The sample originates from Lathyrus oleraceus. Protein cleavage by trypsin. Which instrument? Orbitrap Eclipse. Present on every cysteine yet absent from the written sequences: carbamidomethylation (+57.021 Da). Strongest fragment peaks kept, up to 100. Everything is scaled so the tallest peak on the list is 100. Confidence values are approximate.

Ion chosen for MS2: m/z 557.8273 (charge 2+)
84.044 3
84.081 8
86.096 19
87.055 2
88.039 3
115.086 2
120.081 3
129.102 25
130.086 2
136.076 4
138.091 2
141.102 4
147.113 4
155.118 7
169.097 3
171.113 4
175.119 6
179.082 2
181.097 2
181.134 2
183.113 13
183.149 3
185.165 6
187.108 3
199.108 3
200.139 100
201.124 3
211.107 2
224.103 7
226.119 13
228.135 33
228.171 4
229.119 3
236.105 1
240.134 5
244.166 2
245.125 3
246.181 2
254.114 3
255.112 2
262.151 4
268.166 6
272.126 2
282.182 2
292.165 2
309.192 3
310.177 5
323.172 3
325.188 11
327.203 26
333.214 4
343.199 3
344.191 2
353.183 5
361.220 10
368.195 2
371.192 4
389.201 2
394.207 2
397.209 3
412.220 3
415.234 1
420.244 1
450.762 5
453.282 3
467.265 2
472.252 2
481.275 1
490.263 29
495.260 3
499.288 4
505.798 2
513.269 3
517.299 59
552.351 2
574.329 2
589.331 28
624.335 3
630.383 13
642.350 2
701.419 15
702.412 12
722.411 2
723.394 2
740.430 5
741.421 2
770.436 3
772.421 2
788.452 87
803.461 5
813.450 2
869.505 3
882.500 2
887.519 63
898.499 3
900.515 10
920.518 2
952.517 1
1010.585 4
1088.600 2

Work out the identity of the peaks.
84.081 = imm(K-NH3); 86.096 = imm(L/I); 87.055 = a1; 129.102 = y1-H2O; 130.086 = y1-NH3; 147.113 = y1; 169.097 = internal VS-H2O; 187.108 = internal VS; 200.139 = a2; 211.107 = b2-NH3; 228.135 = b2; 228.171 = y2-H2O; 246.181 = y2; 254.114 = internal PSS-H2O; 272.126 = internal PSS; 282.182 = internal ALP; 309.192 = b3-H2O; 310.177 = b3-NH3; 327.203 = b3; 333.214 = y3; 371.192 = internal PSSV; 397.209 = b4-NH3; 420.244 = y4; 467.265 = b5-H2O; 499.288 = y5-H2O; 517.299 = y5; 630.383 = y6; 701.419 = y7; 770.436 = y8-H2O; 788.452 = y8; 869.505 = y9-H2O; 887.519 = y9

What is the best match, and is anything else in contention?
NLVSALPSSVK
Confidence: confident, 99%